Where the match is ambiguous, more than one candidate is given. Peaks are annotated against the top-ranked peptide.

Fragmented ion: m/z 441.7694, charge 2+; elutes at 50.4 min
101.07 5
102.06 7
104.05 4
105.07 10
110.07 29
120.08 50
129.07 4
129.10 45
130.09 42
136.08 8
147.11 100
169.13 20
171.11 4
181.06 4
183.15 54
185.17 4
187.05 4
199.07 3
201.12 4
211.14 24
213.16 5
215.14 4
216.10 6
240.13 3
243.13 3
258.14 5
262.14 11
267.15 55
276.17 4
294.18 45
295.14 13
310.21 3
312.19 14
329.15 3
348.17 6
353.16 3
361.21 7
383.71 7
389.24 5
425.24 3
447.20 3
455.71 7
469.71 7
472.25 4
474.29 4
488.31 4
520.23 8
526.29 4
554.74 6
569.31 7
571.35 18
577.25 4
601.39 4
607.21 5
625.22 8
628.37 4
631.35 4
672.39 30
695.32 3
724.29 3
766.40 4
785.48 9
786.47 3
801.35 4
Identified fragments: 147.11 y1, 262.14 y2, 361.21 y3, 474.29 y4, 571.35 y5, 672.39 y6, 785.48 y7, 211.14 b2, 312.19 b3, 129.10 y1-H2O, 130.09 y1-NH3, 294.18 b3-H2O, 183.15 a2, 185.17 int LV-CO, 213.16 int LV, 215.14 int IT, 310.21 int PLV, 425.24 int PLVD
Proposed sequence: PITPLVDK
Confidence in the match: almost certain
Modifications: none
Chemical formula: C41H71N9O12
Mass error: +2.3 ppm
Cleavages seen: 7 of 7
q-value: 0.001
Residues whose order the peaks leave open: none

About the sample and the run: Sample species: Mus musculus. The sample: strain: C57BL/10J; extract: SDS lysate, MED FASP LysC and trypsin digest. For digestion, trypsin was used. Measured on Q Exactive HF (HCD).